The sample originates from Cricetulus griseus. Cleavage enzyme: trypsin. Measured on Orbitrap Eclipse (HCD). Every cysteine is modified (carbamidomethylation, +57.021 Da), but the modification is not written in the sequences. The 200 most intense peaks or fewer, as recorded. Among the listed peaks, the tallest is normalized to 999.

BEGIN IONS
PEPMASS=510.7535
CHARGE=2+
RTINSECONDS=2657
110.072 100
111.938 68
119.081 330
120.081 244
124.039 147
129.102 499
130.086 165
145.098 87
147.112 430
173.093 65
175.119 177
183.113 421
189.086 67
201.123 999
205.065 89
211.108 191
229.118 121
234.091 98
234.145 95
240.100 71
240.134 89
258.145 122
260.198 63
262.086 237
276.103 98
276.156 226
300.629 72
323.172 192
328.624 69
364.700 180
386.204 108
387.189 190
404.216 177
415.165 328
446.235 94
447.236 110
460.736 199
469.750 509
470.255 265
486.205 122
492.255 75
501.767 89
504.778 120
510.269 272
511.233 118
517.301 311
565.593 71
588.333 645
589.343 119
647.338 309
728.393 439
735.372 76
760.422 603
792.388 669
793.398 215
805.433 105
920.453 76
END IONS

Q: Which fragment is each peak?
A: {"147.112": "y1 +K", "276.156": "y2 +E", "404.216": "y3 +Q", "517.301": "y4 +L", "588.333": "y5 +A", "735.372": "y6 +M[Oxidation]", "792.388": "y7 +G", "446.235": "y8^2+ +V", "229.118": "b2 +EV", "129.102": "y1-H2O", "130.086": "y1-NH3", "386.204": "y3-H2O", "387.189": "y3-NH3", "728.393": "y7-CH4SO", "211.108": "b2-H2O", "415.165": "b4-H2O", "486.205": "b5-H2O", "201.123": "a2", "258.145": "a3", "205.065": "int. GM[Oxidation]", "276.103": "int. GM[Oxidation]A", "793.398": "y7 isotope"}

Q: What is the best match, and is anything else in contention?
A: EVGM[Oxidation]ALQEK, 99%